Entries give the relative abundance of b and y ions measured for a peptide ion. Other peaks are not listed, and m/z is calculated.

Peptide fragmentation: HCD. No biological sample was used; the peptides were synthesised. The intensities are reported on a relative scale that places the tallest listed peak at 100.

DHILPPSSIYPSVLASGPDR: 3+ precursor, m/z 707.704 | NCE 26
175.119:1% y1
253.093:4% b2
366.177:8% b3
387.199:5% y3
424.219:4% b8 2+
444.220:19% y4
479.261:19% b4
480.761:7% b9 2+
499.767:46% y10 2+
531.252:22% y5
562.293:8% b10 2+
576.314:4% b5
581.299:19% y11 2+
602.289:31% y6
610.819:2% b11 2+
703.869:2% b13 2+
715.373:27% y7
760.399:8% b7
795.930:4% b15 2+
814.442:12% y8
821.925:5% y16 2+
839.446:2% b16 2+
847.431:22% b8
901.474:11% y9
960.515:39% b9
998.527:100% y10
1123.578:29% b10
1161.590:11% y11
1406.731:1% b13

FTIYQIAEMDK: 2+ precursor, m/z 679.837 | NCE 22
147.113:6% y1
249.123:57% b2
262.140:10% y2
362.207:12% b3
393.180:15% y3
417.705:1% y7 2+
499.237:5% y8 2+
522.223:23% y4
525.271:11% b4
555.779:28% y9 2+
593.260:37% y5
606.302:6% y10 2+
653.329:11% b5
706.344:34% y6
766.413:10% b6
834.403:46% y7
837.451:7% b7
966.493:4% b8
997.466:100% y8
1097.534:2% b9
1110.550:60% y9
1211.598:9% y10

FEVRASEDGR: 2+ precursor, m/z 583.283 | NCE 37
175.119:9% y1
232.140:100% y2
277.118:23% b2
347.167:8% y3
376.187:1% b3
395.694:2% y7 2+
445.228:50% y8 2+
476.210:2% y4
532.288:6% b4
563.242:8% y5
603.325:1% b5
634.279:19% y6
690.357:2% b6
819.400:7% b7
934.427:40% b8
991.448:4% b9

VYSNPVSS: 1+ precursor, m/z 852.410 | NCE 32
193.082:6% y2
263.139:41% b2
292.150:4% y3
350.171:12% b3
389.203:100% y4
464.214:21% b4
503.246:13% y5
561.267:16% b5
660.335:5% b6

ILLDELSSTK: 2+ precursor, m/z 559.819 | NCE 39
147.113:17% y1
227.175:68% b2
248.160:27% y2
335.193:41% y3
422.225:70% y4
535.309:32% y5
584.329:2% b5
664.351:36% y6
779.378:69% y7
892.462:100% y8
1005.546:28% y9

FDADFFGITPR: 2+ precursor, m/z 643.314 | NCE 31
175.119:7% y1
263.103:87% b2
272.172:23% y2
334.140:25% b3
373.219:39% y3
419.235:3% y7 2+
449.167:38% b4
486.303:11% y4
543.325:100% y5
596.235:12% b5
690.393:95% y6
743.304:1% b6
837.462:54% y7
952.489:39% y8
1023.526:49% y9
1138.553:19% y10

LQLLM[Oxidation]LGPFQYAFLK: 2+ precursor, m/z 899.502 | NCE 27
147.113:10% y1
242.150:79% b2
260.197:7% y2
355.234:56% b3
407.265:10% y3
468.318:6% b4
615.353:16% b5
641.366:9% y5
1013.545:48% y8
1070.567:100% y9
1183.651:61% y10
1330.686:50% y11
1443.771:26% y12
1556.854:16% y13

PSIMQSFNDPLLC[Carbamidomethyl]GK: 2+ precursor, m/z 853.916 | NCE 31
147.113:21% y1
185.092:36% b2
204.134:27% y2
298.176:34% b3
364.165:79% y3
429.217:15% b4
477.249:33% y4
557.275:17% b5
687.386:100% y6
802.413:15% y7
905.419:7% b8
916.456:6% y8
1020.445:48% b9
1063.524:13% y9
1150.556:31% y10
1230.582:8% b11
1278.615:14% y11
1343.666:6% b12
1409.655:19% y12
1609.771:5% y14

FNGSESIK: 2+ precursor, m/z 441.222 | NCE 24
147.113:23% y1
260.197:5% y2
262.119:32% b2
319.140:3% b3
347.229:12% y3
367.688:2% y7 2+
476.271:8% y4
563.304:8% y5
620.325:100% y6
734.368:65% y7

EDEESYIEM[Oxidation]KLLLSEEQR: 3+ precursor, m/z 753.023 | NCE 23
432.220:14% y3
561.263:21% y4
635.761:14% b10 2+
648.295:86% y5
692.303:29% b11 2+
696.364:21% y11 2+
748.845:29% b12 2+
761.379:100% y6
805.387:14% b13 2+
834.437:29% y13 2+
874.463:36% y7
877.953:36% y14 2+
942.475:14% y15 2+
1006.996:14% y16 2+

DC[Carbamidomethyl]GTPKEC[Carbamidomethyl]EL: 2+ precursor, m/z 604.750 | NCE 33
132.102:23% y1
261.145:3% y2
276.065:72% b2
333.086:23% b3
388.186:2% y6 2+
421.175:6% y3
434.134:18% b4
550.218:4% y4
678.313:9% y5
775.365:100% y6
788.324:5% b7
876.413:8% y7
933.435:28% y8
948.355:8% b8
1077.398:6% b9

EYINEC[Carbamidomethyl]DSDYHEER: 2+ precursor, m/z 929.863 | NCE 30
175.119:23% y1
293.113:93% b2
304.162:37% y2
406.197:10% b3
433.204:38% y3
520.240:8% b4
570.263:44% y4
605.725:16% y9 2+
649.283:9% b5
670.246:10% y10 2+
727.268:47% y11 2+
733.326:68% y5
783.810:36% y12 2+
848.353:20% y6
865.342:3% y13 2+
935.385:66% y7
1050.412:53% y8
1210.443:99% y9
1339.486:58% y10
1453.528:100% y11
1566.613:19% y12

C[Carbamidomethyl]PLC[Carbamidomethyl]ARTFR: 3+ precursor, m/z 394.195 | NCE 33
175.119:25% y1
258.091:1% b2
290.172:2% y4 2+
322.187:4% y2
325.690:12% y5 2+
371.175:6% b3
405.706:45% y6 2+
423.235:7% y3
462.248:90% y7 2+
510.774:100% y8 2+
650.373:1% y5
810.404:2% y6

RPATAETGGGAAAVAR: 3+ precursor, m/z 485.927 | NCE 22
175.119:3% y1
244.153:10% y5 2+
246.156:12% y2
254.161:2% b2
279.672:8% y6 2+
308.182:9% y7 2+
313.666:6% b6 2+
336.693:7% y8 2+
345.224:32% y3
364.190:19% b7 2+
365.204:8% y9 2+
392.701:10% b8 2+
415.728:22% y10 2+
416.262:70% y4
421.212:25% b9 2+
426.246:4% b4
449.723:57% b10 2+
480.249:52% y11 2+
485.241:69% b11 2+
487.299:100% y5
497.283:15% b5
520.760:27% b12 2+
556.278:11% b13 2+
558.336:19% y6
605.812:1% b14 2+
615.357:26% y7
626.326:46% b6
641.331:2% b15 2+
672.379:35% y8
727.373:23% b7
729.400:37% y9
784.395:17% b8
830.448:7% y10
841.416:12% b9
898.438:29% b10
969.475:11% b11
1040.512:1% b12
1111.549:1% b13